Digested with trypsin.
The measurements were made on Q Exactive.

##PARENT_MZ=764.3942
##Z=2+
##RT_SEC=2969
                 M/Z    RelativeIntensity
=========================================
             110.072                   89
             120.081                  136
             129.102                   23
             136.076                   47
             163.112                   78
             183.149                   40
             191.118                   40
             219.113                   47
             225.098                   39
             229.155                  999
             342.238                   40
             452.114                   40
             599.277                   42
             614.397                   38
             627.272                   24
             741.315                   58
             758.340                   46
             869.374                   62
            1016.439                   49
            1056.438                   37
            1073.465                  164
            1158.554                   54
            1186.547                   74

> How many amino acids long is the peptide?
It contains 14 residues.

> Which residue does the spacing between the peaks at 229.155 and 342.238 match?
The two peaks differ by 113.083; this matches leucine or isoleucine (L/I), residue mass 113.084.

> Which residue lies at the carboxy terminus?
Leucine or isoleucine (L/I).

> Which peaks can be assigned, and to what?
Imm-H	110.07
Imm-F	120.08
int(SH)	225.10
y2	229.16
y3	342.24
a6	599.28
b6	627.27
b7	741.32
b8	869.37
b9	1016.44
b10-NH3	1056.44
b10	1073.47
a11	1158.55
b11	1186.55

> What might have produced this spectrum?
1. DSLSSHNQFGILPL, probability 0.99

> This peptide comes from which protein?
Complement C3 (C3, A0A9L0RG95), residues 251 to 264.

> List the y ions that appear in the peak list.
y2 and y3.

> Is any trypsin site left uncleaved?
The peptide contains none.